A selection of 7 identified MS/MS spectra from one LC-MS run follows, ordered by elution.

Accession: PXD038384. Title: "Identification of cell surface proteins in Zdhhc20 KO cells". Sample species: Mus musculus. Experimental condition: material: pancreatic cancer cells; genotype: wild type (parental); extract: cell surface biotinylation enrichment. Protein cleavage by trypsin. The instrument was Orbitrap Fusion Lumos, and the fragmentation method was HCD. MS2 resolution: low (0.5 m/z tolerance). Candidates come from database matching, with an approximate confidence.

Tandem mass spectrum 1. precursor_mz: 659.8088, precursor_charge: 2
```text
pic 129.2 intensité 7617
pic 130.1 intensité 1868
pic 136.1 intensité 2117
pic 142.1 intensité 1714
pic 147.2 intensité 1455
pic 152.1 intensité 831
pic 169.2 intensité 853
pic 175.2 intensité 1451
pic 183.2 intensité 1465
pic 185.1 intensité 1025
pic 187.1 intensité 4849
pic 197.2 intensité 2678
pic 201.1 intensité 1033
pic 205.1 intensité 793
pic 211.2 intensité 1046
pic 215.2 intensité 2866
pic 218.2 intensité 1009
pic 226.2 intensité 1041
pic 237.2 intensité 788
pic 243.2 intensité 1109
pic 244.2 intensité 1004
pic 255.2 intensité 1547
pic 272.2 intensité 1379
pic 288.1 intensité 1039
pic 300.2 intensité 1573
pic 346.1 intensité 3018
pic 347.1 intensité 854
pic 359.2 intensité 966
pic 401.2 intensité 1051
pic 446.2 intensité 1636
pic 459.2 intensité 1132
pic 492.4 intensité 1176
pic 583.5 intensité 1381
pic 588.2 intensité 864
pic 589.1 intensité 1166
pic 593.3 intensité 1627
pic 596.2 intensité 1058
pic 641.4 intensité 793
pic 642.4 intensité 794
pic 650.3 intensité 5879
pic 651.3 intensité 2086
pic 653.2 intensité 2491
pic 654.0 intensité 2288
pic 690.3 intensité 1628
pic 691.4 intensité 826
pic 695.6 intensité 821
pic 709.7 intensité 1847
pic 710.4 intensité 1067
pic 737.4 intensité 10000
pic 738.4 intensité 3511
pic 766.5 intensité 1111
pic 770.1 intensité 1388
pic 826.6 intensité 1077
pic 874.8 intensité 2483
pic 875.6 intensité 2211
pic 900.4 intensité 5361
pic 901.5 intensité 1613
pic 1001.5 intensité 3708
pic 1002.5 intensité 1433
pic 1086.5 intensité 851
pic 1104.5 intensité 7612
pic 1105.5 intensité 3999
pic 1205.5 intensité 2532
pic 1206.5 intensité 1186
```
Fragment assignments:
136.1,Y immonium
175.2,y1
187.1,a2
197.2,b2-H2O
215.2,b2
255.2,y2-NH3
272.2,y2
300.2,b3-H2O
359.2,y3
401.2,b4-H2O
446.2,y4
593.3,y5
641.4,a6
650.3,y6
737.4,y7
738.4,y7 M+1
900.4,y8
901.5,y8 M+1
1001.5,y9
1002.5,y9 M+1
1086.5,y10-H2O
1104.5,y10
1105.5,y10 M+1
1205.5,y11
1206.5,y11 M+1
Putative peptide: LTCTYSGFSSPR, very strong

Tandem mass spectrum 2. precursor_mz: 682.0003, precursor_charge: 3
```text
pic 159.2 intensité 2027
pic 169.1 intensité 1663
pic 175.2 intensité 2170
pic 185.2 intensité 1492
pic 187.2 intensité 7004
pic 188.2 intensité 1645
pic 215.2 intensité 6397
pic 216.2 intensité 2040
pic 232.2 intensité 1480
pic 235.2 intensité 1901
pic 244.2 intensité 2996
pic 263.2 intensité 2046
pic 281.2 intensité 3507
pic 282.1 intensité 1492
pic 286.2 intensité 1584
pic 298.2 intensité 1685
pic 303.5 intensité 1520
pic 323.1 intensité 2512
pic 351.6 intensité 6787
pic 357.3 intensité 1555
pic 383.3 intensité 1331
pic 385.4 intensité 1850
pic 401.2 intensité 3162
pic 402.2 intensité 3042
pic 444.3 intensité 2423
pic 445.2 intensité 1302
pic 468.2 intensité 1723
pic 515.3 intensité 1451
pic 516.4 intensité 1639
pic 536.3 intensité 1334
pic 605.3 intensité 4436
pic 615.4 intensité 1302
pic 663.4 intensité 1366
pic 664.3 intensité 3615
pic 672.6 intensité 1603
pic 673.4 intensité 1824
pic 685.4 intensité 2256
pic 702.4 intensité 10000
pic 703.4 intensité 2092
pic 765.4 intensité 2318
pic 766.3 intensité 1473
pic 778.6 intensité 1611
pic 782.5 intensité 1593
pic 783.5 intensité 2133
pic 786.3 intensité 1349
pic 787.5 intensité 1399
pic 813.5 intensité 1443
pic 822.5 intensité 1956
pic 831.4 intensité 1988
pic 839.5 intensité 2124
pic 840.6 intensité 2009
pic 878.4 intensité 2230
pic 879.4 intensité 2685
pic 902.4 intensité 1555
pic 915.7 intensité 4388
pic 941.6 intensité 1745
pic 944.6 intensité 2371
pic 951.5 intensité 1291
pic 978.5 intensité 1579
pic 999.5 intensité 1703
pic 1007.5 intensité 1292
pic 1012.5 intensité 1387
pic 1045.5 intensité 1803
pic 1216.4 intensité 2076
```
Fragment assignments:
159.2,W immonium
175.2,y1
187.2,a2
215.2,b2
232.2,y2
351.6,y6²⁺
383.3,b3-H2O
401.2,b3
605.3,y5
685.4,y6-NH3
702.4,y6
703.4,y6 M+1
813.5,y15-H2O²⁺ or y7-H2O
822.5,y15²⁺
831.4,y7
902.4,y8
915.7,y16²⁺
944.6,b8
999.5,y9
1045.5,b9
Putative peptide: LTWSQRGDTPAEPPFEGR, very strong

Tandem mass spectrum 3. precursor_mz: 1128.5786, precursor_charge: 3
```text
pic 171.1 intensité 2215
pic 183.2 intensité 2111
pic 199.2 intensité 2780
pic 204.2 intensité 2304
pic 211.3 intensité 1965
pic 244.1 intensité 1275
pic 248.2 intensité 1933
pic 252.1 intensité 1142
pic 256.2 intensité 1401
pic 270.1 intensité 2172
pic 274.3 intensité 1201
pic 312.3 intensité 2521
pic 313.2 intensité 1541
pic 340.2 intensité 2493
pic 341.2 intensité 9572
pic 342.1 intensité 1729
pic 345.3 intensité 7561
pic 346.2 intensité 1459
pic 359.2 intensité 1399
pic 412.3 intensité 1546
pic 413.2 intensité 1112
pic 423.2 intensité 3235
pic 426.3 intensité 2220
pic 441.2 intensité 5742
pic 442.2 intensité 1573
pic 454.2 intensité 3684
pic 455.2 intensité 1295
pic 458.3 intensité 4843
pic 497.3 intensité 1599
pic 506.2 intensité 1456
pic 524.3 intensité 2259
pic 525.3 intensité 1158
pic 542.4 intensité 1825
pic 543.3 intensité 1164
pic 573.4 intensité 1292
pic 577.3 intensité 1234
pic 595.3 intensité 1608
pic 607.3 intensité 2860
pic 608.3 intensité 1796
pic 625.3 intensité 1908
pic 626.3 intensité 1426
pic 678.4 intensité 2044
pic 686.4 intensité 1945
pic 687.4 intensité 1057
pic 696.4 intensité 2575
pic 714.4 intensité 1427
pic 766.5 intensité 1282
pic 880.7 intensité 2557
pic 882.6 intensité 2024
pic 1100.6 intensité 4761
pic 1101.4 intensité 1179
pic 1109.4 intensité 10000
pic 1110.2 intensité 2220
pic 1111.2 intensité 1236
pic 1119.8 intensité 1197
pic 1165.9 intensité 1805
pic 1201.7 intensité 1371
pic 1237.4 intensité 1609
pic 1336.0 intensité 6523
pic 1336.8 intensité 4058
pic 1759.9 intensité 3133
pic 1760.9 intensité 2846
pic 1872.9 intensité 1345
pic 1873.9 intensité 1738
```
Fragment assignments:
171.1,a2
199.2,b2
248.2,y2
312.3,b3
345.3,y3
423.2,b4-H2O
441.2,b4
442.2,b4 M+1
458.3,y4
524.3,b5-H2O
542.4,b5
573.4,y5
625.3,b6-H2O
686.4,y6 or a7
696.4,b7-H2O
714.4,b7
882.6,y8
1109.4,y20²⁺
1165.9,y21²⁺
1336.0,y25²⁺
Putative peptide: TPIETTAPTAAIPGTNMYNTDRANPVLDLPTK, strong

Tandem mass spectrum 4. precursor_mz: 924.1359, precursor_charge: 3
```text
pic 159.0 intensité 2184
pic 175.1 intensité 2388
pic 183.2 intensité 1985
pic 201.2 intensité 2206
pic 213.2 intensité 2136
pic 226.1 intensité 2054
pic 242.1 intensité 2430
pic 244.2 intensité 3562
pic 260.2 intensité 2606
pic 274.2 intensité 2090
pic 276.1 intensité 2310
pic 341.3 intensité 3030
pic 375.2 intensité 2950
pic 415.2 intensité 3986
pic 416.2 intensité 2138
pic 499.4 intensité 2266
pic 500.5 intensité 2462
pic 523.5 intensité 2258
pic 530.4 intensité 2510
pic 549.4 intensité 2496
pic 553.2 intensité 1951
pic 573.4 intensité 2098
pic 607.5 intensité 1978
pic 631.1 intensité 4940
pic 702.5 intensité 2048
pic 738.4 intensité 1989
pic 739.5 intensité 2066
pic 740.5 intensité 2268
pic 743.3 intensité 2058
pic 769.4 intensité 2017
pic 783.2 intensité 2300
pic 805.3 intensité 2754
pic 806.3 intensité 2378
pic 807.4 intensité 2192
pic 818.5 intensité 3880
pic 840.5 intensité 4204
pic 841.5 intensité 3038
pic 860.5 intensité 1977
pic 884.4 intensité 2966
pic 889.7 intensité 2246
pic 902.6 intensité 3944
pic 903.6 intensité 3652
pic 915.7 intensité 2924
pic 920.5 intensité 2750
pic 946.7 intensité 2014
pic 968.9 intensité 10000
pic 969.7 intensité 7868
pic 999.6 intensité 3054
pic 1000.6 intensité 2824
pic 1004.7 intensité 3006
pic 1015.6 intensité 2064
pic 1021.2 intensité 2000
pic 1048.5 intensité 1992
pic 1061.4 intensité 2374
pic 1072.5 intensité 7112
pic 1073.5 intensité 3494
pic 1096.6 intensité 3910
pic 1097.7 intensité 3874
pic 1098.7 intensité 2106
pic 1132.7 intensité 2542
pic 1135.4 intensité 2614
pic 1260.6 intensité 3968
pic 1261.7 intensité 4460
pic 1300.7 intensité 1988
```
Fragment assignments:
242.1,b3-H2O or y2-H2O
260.2,y2
375.2,b4
500.5,y9²⁺
607.5,y5
902.6,y8
968.9,y18²⁺
999.6,y9
1061.4,y20²⁺
1096.6,y10
Putative peptide: TSADFQNAPPMRGTEAPPPPTFSLLK, strong

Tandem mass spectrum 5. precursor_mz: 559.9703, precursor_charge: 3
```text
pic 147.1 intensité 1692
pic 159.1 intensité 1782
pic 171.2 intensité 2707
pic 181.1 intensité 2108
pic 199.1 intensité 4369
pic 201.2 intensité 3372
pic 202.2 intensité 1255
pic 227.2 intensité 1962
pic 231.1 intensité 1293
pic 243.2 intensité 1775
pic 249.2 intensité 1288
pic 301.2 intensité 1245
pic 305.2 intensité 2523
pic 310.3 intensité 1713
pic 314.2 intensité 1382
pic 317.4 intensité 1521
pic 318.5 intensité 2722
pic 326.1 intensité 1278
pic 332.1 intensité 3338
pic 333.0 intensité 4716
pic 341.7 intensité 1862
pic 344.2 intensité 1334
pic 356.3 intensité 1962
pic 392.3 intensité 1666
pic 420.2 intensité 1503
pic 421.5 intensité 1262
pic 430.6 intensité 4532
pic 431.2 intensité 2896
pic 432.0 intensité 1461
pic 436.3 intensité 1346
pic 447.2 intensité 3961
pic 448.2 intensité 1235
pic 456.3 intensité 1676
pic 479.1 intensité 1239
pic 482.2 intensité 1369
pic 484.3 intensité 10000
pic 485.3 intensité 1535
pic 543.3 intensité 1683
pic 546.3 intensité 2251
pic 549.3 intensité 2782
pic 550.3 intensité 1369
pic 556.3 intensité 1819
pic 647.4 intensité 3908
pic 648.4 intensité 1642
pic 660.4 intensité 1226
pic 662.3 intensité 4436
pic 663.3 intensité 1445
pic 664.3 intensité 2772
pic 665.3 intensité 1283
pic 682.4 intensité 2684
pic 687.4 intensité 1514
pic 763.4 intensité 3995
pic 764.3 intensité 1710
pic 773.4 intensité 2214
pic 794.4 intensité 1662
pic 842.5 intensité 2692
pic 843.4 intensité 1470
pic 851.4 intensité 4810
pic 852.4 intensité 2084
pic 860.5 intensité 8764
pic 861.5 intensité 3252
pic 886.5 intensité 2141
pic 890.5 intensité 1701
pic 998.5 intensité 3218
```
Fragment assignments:
147.1,y1
199.1,a2
227.2,b2
305.2,y3
356.3,b3
420.2,y4
430.6,y8²⁺
549.3,y5
550.3,y5 M+1
662.3,y6
663.3,y6 M+1
687.4,b6-H2O or b12²⁺
763.4,y7
764.3,y7 M+1
860.5,y8
861.5,y8 M+1
Putative peptide: ILETTFIPTIEDTGK, very strong

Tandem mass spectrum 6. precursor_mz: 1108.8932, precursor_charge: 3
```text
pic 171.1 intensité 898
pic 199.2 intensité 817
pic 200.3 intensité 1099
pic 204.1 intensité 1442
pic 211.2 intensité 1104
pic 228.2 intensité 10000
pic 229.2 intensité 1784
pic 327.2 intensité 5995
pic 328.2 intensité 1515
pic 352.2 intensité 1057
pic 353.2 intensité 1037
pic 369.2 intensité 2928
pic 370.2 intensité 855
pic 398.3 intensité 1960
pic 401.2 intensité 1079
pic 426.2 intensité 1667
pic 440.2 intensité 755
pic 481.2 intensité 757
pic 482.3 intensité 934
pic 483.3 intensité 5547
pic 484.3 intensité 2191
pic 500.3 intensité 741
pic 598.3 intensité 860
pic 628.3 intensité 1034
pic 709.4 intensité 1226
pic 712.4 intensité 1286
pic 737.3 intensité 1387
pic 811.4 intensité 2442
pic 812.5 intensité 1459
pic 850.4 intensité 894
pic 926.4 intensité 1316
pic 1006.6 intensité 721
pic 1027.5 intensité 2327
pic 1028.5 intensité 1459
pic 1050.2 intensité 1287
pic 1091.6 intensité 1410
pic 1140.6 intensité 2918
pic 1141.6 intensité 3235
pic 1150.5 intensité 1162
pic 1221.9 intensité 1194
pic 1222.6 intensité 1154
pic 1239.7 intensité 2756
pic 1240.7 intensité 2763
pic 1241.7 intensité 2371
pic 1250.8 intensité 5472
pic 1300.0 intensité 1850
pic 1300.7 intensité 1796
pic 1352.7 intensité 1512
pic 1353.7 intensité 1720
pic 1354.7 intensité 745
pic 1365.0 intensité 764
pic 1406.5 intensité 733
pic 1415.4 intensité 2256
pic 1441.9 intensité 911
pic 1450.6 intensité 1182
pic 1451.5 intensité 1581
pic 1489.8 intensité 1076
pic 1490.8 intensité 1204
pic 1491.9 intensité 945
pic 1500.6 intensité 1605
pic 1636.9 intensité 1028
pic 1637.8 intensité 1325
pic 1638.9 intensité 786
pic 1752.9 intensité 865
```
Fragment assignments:
200.3,a2
211.2,b2-NH3
228.2,b2
327.2,b3
352.2,y3-NH3
369.2,y3
370.2,y3 M+1
398.3,a4
426.2,b4
483.3,y4
484.3,y4 M+1
598.3,y5
709.4,b7-H2O
712.4,y6
811.4,y7
812.5,y7 M+1
926.4,y8
1027.5,y9 or b11
1140.6,y10
1221.9,y23²⁺
1239.7,y11
1300.0,y25²⁺
1352.7,y12
1406.5,y27-NH3²⁺
1450.6,y28²⁺
1489.8,y13
1490.8,y29-H2O²⁺
1636.9,y14
Putative peptide: VQVVATEVGGSSLSSTADFHLVLTDVNDNPPR, very strong

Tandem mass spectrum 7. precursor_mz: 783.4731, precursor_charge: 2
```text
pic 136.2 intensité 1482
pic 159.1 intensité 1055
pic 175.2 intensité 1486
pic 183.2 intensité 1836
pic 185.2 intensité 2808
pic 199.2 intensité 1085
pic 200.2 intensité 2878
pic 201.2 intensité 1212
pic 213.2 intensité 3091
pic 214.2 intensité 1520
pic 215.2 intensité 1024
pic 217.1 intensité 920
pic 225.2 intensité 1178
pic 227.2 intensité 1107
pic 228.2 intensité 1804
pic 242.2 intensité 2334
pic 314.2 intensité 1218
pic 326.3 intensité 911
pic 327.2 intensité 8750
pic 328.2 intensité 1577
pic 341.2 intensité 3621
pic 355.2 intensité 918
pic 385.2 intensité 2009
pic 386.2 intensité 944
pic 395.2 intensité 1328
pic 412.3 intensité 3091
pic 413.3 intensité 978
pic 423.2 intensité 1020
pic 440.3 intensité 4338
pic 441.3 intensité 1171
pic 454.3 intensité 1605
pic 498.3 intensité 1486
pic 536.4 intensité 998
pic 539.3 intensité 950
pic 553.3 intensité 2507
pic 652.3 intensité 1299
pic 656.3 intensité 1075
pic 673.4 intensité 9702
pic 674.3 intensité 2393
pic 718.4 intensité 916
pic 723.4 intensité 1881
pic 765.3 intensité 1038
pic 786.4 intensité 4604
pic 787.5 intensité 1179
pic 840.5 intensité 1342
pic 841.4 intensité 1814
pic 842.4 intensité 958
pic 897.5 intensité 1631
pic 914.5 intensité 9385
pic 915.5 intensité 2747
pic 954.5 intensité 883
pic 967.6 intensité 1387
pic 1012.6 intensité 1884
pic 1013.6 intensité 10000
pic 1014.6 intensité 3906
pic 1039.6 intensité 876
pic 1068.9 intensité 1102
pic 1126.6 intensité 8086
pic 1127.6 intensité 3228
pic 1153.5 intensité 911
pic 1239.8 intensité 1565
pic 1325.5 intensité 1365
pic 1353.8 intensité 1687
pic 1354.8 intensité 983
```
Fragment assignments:
175.2,y1
185.2,a2
213.2,b2
327.2,b3
412.3,a4
423.2,b4-NH3
440.3,b4
441.3,b4 M+1
536.4,b5-NH3
553.3,b5
652.3,b6
656.3,y6-NH3
673.4,y6
674.3,y6 M+1
786.4,y7
787.5,y7 M+1
897.5,y8-NH3
914.5,y8
915.5,y8 M+1
1013.6,y9
1014.6,y9 M+1
1126.6,y10
1127.6,y10 M+1
1239.8,y11
1353.8,y12
1354.8,y12 M+1
Putative peptide: LVNILVQLPLSSNR, very strong